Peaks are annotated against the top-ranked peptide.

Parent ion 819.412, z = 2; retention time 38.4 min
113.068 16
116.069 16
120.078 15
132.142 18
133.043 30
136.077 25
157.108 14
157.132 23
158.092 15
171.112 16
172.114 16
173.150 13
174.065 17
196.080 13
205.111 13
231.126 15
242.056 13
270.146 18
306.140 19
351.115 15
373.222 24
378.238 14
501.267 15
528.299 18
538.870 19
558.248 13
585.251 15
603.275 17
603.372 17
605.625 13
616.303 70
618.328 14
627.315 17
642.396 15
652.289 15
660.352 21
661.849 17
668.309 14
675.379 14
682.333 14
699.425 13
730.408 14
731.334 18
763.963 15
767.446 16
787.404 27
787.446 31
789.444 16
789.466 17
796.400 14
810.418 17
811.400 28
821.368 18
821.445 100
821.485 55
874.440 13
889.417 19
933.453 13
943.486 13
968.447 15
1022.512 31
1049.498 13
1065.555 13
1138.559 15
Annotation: -
ID: no peptide assigned
Precursor neutral mass: 1636.809 Da

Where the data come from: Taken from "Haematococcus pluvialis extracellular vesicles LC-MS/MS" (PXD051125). Conditions of this sample: organism: Haematococcus pluvialis; material: extracellular vesicles from culture medium; treatment: high light (350 µmol/m2/s) and sodium acetate (45 mM) stress; extract: exosome protein extraction kit, tryptic peptides; method: TMT labelling, HPLC fractionation, LC-MS/MS. The digestion used trypsin.